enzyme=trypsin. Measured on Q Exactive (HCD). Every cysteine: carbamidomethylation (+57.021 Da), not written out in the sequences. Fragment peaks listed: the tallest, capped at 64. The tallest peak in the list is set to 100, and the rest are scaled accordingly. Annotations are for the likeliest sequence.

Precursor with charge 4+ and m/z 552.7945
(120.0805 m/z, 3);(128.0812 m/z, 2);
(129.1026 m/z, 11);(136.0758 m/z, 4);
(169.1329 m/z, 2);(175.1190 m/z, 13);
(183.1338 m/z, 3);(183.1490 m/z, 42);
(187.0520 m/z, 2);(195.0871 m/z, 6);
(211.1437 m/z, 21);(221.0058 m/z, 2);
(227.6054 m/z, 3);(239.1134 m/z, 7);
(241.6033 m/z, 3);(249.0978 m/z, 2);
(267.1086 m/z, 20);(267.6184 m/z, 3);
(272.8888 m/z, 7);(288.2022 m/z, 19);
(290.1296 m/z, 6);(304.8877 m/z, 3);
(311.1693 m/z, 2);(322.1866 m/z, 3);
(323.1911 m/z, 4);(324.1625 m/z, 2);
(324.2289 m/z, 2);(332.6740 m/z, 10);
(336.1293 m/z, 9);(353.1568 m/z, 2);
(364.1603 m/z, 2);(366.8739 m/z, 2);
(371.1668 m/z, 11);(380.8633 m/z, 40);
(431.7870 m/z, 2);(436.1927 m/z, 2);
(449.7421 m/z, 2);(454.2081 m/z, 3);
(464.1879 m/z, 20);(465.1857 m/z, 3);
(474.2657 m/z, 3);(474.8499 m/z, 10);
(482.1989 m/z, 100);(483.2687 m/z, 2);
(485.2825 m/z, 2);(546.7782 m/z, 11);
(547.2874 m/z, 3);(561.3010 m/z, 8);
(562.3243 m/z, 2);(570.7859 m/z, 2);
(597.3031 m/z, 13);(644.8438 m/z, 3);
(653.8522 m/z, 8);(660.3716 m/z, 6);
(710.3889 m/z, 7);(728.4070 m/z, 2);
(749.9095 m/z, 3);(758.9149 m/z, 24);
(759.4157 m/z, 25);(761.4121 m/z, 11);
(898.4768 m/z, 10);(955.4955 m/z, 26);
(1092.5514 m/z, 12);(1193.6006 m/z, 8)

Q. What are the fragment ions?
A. 175.1190 -> y1, 183.1490 -> int(PI-CO), 195.0871 -> int(HG), 211.1437 -> int(PI), 239.1134 -> a2, 241.6033 -> b4^2, 249.0978 -> b2-H2O, 267.1086 -> b2, 288.2022 -> y2, 290.1296 -> b5^2, 324.2289 -> int(IPL), 336.1293 -> b3-H2O, 449.7421 -> y8^2, 464.1879 -> b4-H2O, 474.2657 -> y4, 482.1989 -> b4, 546.7782 -> y10^2, 561.3010 -> y5, 597.3031 -> y11^2, 644.8438 -> y12-H2O^2, 653.8522 -> y12^2, 660.3716 -> y6, 710.3889 -> y13^2, 749.9095 -> y14-H2O^2, 758.9149 -> y14^2, 759.4157 -> y14^2 isotope, 761.4121 -> y7, 898.4768 -> y8, 955.4955 -> y9, 1092.5514 -> y10, 1193.6006 -> y11

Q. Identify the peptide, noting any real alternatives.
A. HESQPIPLLTHGHTVSGEIR
Estimated probability: 0.99

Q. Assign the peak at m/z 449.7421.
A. The annotation at m/z 449.7421 is y8^2, which stands for the last 8 residues (HTVSGEIR), charge 2+.

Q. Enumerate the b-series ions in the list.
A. b2, b4 and b5.